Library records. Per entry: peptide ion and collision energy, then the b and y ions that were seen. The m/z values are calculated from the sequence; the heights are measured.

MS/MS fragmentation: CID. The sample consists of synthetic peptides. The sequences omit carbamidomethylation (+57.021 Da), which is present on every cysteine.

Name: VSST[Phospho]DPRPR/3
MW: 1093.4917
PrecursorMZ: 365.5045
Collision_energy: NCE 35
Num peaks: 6
187.1077 20 b2
263.1664 999 y4(2+)
320.6799 10 y5(2+)
455.1537 110 b4
498.2189 90 y8(2+)
570.1807 260 b5

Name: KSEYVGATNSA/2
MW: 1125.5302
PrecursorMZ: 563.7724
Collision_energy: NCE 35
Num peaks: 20
177.0870 40 y2
216.1343 50 b2
291.1299 50 y3
345.1768 50 b3
392.1776 290 y4
418.7111 20 b8(2+)
463.2147 60 y5
475.7325 60 b9(2+)
508.2402 220 b4
519.2485 999 b10(2+)
520.2361 609 y6
607.3086 729 b5
619.3046 210 y7
664.3301 60 b6
735.3672 619 b7
782.3679 60 y8
836.4149 210 b8
911.4105 20 y9
950.4578 200 b9
998.4425 10 y10

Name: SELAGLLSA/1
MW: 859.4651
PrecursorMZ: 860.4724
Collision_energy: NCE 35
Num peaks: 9
401.2031 30 b4
403.2551 10 y4
458.2245 20 b5
460.2766 20 y5
531.3137 80 y6
571.3086 430 b6
644.3978 110 y7
684.3926 999 b7
771.4247 779 b8

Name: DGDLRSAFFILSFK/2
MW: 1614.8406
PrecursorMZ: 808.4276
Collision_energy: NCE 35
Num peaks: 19
294.1812 30 y2
381.2133 50 y3
494.2973 50 y4
505.2405 10 b9(2+)
561.7825 20 b10(2+)
607.3813 20 y5
608.3478 10 y10(2+)
664.8899 999 y11(2+)
722.4034 30 y12(2+)
750.9141 470 y13(2+)
754.4498 30 y6
862.4053 20 b8
901.5182 10 y7
1009.4738 70 b9
1059.5874 30 y9
1122.5579 90 b10
1235.6418 80 b11
1322.6740 50 b12
1469.7423 40 b13

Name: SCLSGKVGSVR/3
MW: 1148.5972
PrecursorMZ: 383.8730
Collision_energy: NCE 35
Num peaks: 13
248.0699 150 b2
259.1583 20 y5(2+)
317.1549 10 b6(2+)
351.7165 50 y7(2+)
361.1540 50 b3
366.6891 20 b7(2+)
395.2325 310 y8(2+)
418.2408 70 y4
448.1860 10 b4
451.7745 999 y9(2+)
517.3093 30 y5
531.7899 40 y10(2+)
633.3025 20 b6

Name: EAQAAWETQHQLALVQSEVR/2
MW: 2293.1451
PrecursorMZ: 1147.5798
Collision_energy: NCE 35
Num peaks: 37
400.1827 87 b4
471.2198 130 b5
490.2620 130 y4
571.8300 43 y10(2+)
618.3206 478 y5
640.7864 130 b11(2+)
657.2991 87 b6
717.3890 608 y6
754.9126 87 y13(2+)
786.3417 304 b7
789.3890 130 b14(2+)
830.4730 521 y7
838.9232 87 b15(2+)
887.3893 348 b8
901.5101 912 y8
902.9525 391 b16(2+)
912.4736 434 y15(2+)
946.4685 87 b17(2+)
947.9921 304 y16(2+)
983.5107 521 y17(2+)
1010.9898 87 b18(2+)
1014.5942 999 y9
1015.4479 478 b9
1047.5399 174 y18(2+)
1060.5240 174 b19(2+)
1279.7117 825 y11
1280.5654 695 b11
1393.6495 304 b12
1407.7703 478 y12
1464.6866 261 b13
1508.8180 565 y13
1577.7706 261 b14
1637.8606 304 y14
1676.8391 217 b15
1804.8977 130 b16
1823.9398 174 y15
1894.9769 87 y16

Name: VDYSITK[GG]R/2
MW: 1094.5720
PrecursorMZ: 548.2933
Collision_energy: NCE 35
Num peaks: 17
175.1190 40 y1
215.1026 80 b2
316.1979 20 y4(2+)
378.1660 90 b3
417.2568 160 y2
441.2456 999 y6(2+)
461.2375 50 b7(2+)
465.1980 100 b4
498.7591 170 y7(2+)
518.3045 699 y3
578.2820 90 b5
631.3886 300 y4
679.3297 20 b6
718.4206 400 y5
881.4839 210 y6
921.4677 60 b7
996.5109 20 y7

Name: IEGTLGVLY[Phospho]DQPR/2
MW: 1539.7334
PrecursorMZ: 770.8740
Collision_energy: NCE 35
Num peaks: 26
243.1339 20 b2
272.1717 100 y2
300.1554 40 b3
400.2303 140 y3
401.2031 90 b4
485.7233 10 y7(2+)
514.2871 120 b5
515.2573 120 y4
570.7761 40 y9(2+)
571.3086 60 b6
621.2999 30 y10(2+)
649.8107 210 y11(2+)
670.3770 190 b7
714.3320 70 y12(2+)
758.2869 529 y5
783.4611 40 b8
871.3710 989 y6
970.4394 230 y7
1026.4907 60 b9
1027.4608 999 y8
1140.5449 210 y9
1141.5177 170 b10
1241.5925 30 y10
1269.5763 90 b11
1298.6140 80 y11
1366.6290 10 b12

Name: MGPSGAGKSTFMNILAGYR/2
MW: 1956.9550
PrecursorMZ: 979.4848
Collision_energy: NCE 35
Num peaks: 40
338.1823 20 y2
395.2037 110 y3
430.1755 30 b5
466.2408 150 y4
501.2126 70 b6
511.2422 10 b11(2+)
558.2341 30 b7
579.3250 180 y5
636.8239 60 y11(2+)
686.3290 190 b8
692.4090 90 y6
700.8714 10 y12(2+)
729.3821 90 y13(2+)
764.9007 50 y14(2+)
773.3610 80 b9
793.4114 170 y15(2+)
806.4519 180 y7
810.8973 10 b17(2+)
836.9274 30 y16(2+)
874.4088 90 b10
885.4538 749 y17(2+)
892.4290 30 b18(2+)
913.9645 360 y18(2+)
937.4924 240 y8
1021.4772 60 b11
1084.5608 210 y9
1152.5176 80 b12
1185.6085 290 y10
1266.5605 50 b13
1272.6405 999 y11
1379.6447 100 b14
1400.7355 160 y12
1457.7570 380 y13
1492.7286 70 b15
1528.7941 70 y14
1563.7657 80 b16
1585.8156 80 y15
1620.7872 20 b17
1672.8475 30 y16
1783.8506 40 b18

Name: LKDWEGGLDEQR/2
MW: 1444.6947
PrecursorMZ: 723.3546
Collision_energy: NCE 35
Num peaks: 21
242.1863 90 b2
303.1775 160 y2
357.2133 140 b3
432.2201 270 y3
543.2925 100 b4
547.2471 160 y4
636.2988 10 b11(2+)
660.3311 70 y5
666.8126 390 y11(2+)
672.3351 290 b5
717.3526 130 y6
729.3566 10 b6
774.3741 999 y7
786.3781 40 b7
899.4622 100 b8
903.4166 450 y8
1014.4891 290 b9
1089.4960 529 y9
1143.5317 160 b10
1204.5229 939 y10
1271.5902 40 b11

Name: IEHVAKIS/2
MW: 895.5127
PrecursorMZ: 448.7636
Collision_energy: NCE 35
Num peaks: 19
209.6366 20 y4(2+)
219.1339 70 y2
243.1339 110 b2
259.1708 10 y5(2+)
275.6528 60 b5(2+)
327.7003 999 y6(2+)
339.7003 60 b6(2+)
347.2289 40 y3
380.1928 160 b3
392.2216 110 y7(2+)
396.2423 579 b7(2+)
418.2660 180 y4
479.2613 100 b4
517.3344 150 y5
550.2984 90 b5
654.3933 220 y6
678.3933 150 b6
783.4359 10 y7
791.4774 50 b7

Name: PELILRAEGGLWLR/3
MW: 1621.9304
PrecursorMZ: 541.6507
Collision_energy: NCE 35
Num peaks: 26
175.1190 20 y1
227.1026 190 b2
288.2030 10 y2
340.1867 110 b3
361.7316 40 b6(2+)
397.2502 20 b7(2+)
415.7296 20 y7(2+)
451.2481 30 y8(2+)
453.2708 70 b4
461.7715 60 b8(2+)
474.2823 60 y3
490.2822 40 b9(2+)
529.2987 110 y9(2+)
575.3350 20 b11(2+)
585.8408 300 y10(2+)
587.3664 60 y4
642.3828 519 y11(2+)
644.3879 20 y5
668.3746 20 b12(2+)
698.9248 999 y12(2+)
701.4093 80 y6
722.4559 20 b6
724.9166 10 b13(2+)
763.4461 270 y13(2+)
830.4519 10 y7
901.4890 20 y8

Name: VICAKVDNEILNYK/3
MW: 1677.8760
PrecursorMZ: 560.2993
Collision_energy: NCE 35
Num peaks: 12
213.1598 50 b2
373.1904 20 b3
444.2275 20 b4
515.2553 30 b9(2+)
537.3031 40 y4
554.2877 50 y9(2+)
571.7974 10 b10(2+)
618.3351 20 y10(2+)
650.3872 30 y5
653.8537 120 y11(2+)
733.8690 999 y12(2+)
790.4111 60 y13(2+)